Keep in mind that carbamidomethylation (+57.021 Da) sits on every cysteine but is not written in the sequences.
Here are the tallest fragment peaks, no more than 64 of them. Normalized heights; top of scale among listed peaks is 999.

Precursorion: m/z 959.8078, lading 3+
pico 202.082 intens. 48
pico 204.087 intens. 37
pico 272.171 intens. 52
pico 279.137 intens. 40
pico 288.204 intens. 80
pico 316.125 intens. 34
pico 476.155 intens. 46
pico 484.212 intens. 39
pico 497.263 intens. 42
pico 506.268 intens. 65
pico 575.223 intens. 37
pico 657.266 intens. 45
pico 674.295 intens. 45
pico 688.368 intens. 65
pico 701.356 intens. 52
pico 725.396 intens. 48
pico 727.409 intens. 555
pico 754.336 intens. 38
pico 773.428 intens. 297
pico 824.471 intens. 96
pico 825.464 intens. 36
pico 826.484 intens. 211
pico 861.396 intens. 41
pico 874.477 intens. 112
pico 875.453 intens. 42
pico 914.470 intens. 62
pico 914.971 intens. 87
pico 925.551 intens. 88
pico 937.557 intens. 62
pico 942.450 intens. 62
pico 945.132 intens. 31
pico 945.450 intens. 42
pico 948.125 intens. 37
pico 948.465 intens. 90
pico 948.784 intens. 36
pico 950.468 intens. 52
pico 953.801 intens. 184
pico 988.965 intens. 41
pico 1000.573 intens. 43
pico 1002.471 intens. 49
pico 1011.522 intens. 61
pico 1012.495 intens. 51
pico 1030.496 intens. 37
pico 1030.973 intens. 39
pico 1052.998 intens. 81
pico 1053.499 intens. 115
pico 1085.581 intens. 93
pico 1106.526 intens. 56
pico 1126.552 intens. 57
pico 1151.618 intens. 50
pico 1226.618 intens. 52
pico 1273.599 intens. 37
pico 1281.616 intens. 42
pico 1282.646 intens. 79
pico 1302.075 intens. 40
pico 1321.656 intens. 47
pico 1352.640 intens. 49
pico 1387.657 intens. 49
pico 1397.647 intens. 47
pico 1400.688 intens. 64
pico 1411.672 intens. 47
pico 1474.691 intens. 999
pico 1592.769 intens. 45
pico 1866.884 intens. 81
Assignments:
ion	m/z
y7	773.428
y8	874.477
y9	1011.522
y9++	506.268
y10	1126.552
y12	1387.657
b6	725.396
b7	824.471
b8	937.557
b10	1226.618
b15	1866.884
b16++	1002.471
b17++	1052.998
y9-H2O++	497.263
y23-NH3++	1352.640
parent-H2O+++	953.801
b17++ M+1	1053.499
Interpretation: RNNNILVLCETYNFDHTPTASNKR
Confidence in the match: probable, 90%
Mods: only the fixed ones; Molecular formula: C122H193N39O40S; Calculated monoisotopic mass: 2876.3988 Da; Error: +1.0 ppm; Explained intensity: 27%; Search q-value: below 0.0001; Protein: Glutamine synthetase (A0A7M7IQ76); Protein positions: 97-120; Precursor neutral mass: 2876.402 Da; Order not shown by the fragments: R1-L6, C9-E10, T11-Y12, N13-F14, P18-R24

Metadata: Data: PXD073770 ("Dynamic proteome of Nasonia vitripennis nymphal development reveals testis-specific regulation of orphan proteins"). The sample material stems from Nasonia vitripennis. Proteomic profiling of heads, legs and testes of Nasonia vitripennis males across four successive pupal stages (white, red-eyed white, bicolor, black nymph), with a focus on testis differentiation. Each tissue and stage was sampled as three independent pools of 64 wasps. The protein sample was treated with trypsin for digestion. The instrument in this experiment was Q Exactive HF.